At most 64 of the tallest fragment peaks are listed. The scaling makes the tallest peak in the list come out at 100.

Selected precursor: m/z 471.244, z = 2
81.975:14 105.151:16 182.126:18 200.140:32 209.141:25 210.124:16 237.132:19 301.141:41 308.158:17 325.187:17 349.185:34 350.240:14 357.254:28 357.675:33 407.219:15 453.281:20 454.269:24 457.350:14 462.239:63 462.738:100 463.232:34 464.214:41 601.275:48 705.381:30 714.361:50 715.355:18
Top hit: QVLHDSSR, probability 99%
Modified residues: none; Calculated mass: 940.4726 Da; Explained intensity: 56%; Bonds covered: 5 of 7; Order not fixed by the main ion series: S6-R8
Fragment assignments:
81.975 14 ?
105.151 16 ?
182.126 18 ?
200.140 32 a2
209.141 25 ?
210.124 16 b2-H2O
237.132 19 ?
301.141 41 y5++
308.158 17 ?
325.187 17 ?
349.185 34 y3
350.240 14 ?
357.254 28 ?
357.675 33 ?
407.219 15 y7++
453.281 20 ?
454.269 24 ?
457.350 14 ?
462.239 63 precursor-H2O++
462.738 100 precursor-NH3++
463.232 34 ?
464.214 41 y4
601.275 48 y5
705.381 30 ?
714.361 50 y6
715.355 18 ?

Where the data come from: The sample: organism: Saccharomyces cerevisiae. Digestion protease: trypsin. These are HCD spectra.